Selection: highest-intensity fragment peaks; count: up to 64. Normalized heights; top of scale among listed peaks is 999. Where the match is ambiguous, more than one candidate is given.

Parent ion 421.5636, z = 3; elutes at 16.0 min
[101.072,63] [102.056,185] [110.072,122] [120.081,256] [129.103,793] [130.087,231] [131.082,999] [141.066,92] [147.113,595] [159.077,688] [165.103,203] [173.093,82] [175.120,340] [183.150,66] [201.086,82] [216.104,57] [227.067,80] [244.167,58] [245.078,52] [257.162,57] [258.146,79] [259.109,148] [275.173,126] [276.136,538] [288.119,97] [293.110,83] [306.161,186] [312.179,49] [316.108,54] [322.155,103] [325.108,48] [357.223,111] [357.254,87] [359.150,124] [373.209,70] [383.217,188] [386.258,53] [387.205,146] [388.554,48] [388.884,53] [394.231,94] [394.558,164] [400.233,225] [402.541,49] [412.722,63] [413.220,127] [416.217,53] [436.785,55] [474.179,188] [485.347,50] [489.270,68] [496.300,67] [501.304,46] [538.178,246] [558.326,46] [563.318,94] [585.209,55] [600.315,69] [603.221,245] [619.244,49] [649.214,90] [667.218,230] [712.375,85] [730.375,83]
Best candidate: M(+15.99)NETGTKKPIK (confidence 90%)
Calculated mass: 1261.6700 Da | Mass error: -0.8 ppm | Matched intensity: 24% | Cleavages seen: 7 of 10 | Protein match: Small ribosomal subunit protein uS19c (rps19, D1J748) | Measured neutral mass: 1261.669 Da
Fragment annotation:
* 147.113 = y1
* 357.254 = y3
* 485.347 = y4
* 386.258 = y7²⁺
* 436.785 = y8²⁺
* 501.304 = y9²⁺
* 558.326 = y10²⁺
* 129.103 = y1-H2O
* 130.087 = y1-NH3
* 400.233 = precursor-CH4SO³⁺
* 102.056 = immonium E

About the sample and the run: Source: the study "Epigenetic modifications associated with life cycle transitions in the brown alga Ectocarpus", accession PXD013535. The sample was prepared from Ectocarpus siliculosus. Sample conditions: strain: Ec32; material: histones from isolated nuclei; extract: acid-extracted histones, SDS-PAGE gel band, protease digest. The peptides result from digestion with trypsin. MS/MS on Q Exactive HF-X, fragmentation by HCD.